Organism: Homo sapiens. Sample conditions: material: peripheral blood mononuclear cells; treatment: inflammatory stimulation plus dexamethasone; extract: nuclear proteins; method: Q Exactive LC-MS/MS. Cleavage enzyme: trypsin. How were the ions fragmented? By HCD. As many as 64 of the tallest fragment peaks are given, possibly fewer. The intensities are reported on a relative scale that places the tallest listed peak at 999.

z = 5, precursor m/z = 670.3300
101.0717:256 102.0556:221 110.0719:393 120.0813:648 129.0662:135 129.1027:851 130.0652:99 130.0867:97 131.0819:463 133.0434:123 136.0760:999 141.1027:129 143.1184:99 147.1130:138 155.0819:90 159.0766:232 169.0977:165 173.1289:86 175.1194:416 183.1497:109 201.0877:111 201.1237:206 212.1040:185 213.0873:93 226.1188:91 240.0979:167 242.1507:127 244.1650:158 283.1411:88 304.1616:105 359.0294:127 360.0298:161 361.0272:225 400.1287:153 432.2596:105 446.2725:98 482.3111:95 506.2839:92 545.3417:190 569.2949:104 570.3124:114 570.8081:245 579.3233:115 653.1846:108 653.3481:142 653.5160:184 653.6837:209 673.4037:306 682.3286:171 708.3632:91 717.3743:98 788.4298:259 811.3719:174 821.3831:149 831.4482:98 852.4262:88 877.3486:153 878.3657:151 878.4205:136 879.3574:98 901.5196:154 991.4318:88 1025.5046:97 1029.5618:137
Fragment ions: Q immonium = 101.0717; E immonium = 102.0556; H immonium = 110.0719; F immonium = 120.0813; a(2) = 131.0819; Y immonium = 136.0760; int(PA-CO) = 141.1027; b(2) = 159.0766; int(PA) = 169.0977; y(1) = 175.1194; int(NP) = 212.1040; int(LQ) = 242.1507; int(ANP) = 283.1411; y(2) = 304.1616; y(3) = 432.2596; y(8)-H2O²⁺ = 506.2839; y(4) = 545.3417; y(9)-H2O²⁺ = 570.3124; y(9)-NH3²⁺ = 570.8081; y(9)²⁺ = 579.3233; y(5) = 673.4037; y(6) = 788.4298; b(9)-H2O = 852.4262; y(7) = 901.5196; y(8) = 1029.5618
Top candidate: SANPAVSKDFSSHDEINN[Deamidated]YLQQIDQLKER, outside chance; SAN[Deamidated]PAVSKDFSSHDEINNYLQQIDQLKER, outside chance; SANPAVSKDFSSHDEIN[Deamidated]NYLQQIDQLKER, outside chance; SANPAVSKDFSSHDEINNYLQQIDQLKER as its M+1 isotope, outside chance
Protein's organism: Homo sapiens
Measured neutral mass: 3346.614 Da